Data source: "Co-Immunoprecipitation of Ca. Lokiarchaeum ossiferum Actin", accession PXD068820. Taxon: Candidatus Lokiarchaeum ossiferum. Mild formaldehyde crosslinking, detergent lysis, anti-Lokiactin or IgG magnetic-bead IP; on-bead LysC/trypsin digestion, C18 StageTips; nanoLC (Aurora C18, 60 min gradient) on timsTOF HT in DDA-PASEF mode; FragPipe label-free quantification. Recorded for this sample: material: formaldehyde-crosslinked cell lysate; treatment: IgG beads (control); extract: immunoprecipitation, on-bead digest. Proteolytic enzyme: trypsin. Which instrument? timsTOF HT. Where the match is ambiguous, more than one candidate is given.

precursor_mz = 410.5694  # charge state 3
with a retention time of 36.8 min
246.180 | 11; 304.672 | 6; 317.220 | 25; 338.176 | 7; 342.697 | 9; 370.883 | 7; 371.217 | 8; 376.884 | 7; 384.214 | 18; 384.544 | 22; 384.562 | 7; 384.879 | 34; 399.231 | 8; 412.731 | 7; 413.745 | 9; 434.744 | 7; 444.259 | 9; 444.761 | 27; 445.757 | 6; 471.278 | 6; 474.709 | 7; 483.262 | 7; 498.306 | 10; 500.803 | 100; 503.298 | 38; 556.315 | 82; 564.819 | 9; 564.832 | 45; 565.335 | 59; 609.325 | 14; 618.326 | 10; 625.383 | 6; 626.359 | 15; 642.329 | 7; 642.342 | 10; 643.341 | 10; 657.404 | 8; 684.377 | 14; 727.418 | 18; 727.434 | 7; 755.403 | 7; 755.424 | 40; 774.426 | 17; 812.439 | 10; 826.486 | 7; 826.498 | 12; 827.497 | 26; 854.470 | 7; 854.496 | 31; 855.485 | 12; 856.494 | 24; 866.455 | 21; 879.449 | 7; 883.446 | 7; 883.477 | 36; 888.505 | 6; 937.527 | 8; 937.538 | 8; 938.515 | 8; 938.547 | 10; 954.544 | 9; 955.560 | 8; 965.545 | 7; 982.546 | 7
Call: TQLIRDWAVK
Certainty: 0.99
Mods: none; Monoisotopic mass: 1228.6928 Da; Error: -5.2 ppm; Cleavages seen: 8 of 9; Species: Candidatus Lokiarchaeum; Order taken from the database: V9-K10
Assigned peaks:
- 246.180: y2
- 317.220: y3
- 444.259: y7++
- 498.306: internal LIRD
- 500.803: y8++
- 503.298: y4
- 556.315: y9-NH3++
- 564.832: y9++
- 565.335: y9++ iso1
- 618.326: y5
- 727.418: b6
- 774.426: y6